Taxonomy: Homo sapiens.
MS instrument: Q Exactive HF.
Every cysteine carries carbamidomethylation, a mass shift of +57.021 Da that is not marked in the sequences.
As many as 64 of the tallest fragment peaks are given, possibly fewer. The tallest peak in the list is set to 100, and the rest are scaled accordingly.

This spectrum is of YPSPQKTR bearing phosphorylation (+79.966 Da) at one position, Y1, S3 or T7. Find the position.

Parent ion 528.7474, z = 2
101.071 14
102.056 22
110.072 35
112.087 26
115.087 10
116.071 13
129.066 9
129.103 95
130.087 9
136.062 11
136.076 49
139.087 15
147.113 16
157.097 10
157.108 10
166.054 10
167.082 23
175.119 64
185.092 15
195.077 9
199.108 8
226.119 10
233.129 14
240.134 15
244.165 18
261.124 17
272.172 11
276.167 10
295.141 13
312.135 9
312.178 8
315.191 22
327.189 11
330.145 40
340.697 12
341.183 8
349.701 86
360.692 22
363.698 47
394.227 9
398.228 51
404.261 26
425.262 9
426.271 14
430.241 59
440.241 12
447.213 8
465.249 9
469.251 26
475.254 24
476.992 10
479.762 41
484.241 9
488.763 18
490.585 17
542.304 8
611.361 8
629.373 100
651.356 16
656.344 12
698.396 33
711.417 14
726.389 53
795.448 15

Checked against b2 at 261.124 and y7++ at 447.213: S3 fits, no fit for Y1. ion(s): y5++ at 315.191, y3 at 404.261 and y5 at 629.373 | fits: S3 | does not fit: T7. Site = S3; peptide = YPS(+79.97)PQKTR.

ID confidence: almost certain
Annotation:
y1 +R 175.119
y2 +T 276.167
y3 +K 404.261
y5 +PQ 629.373
y5++ 315.191
y7++ +PS(+79.97) 447.213
b2 +YP 261.124
y1-H2O 157.108
y5-H2O 611.361
y6-H3PO4 698.396
y6-H3PO4++ 349.701
y7-H3PO4 795.448
y7-H3PO4++ 398.228
b3-H3PO4 330.145
a2 233.129
p-H3PO4++ 479.762
int(PQ) 226.119
Imm-Q 101.071
Imm-R-NH3 112.087
Imm-Y 136.076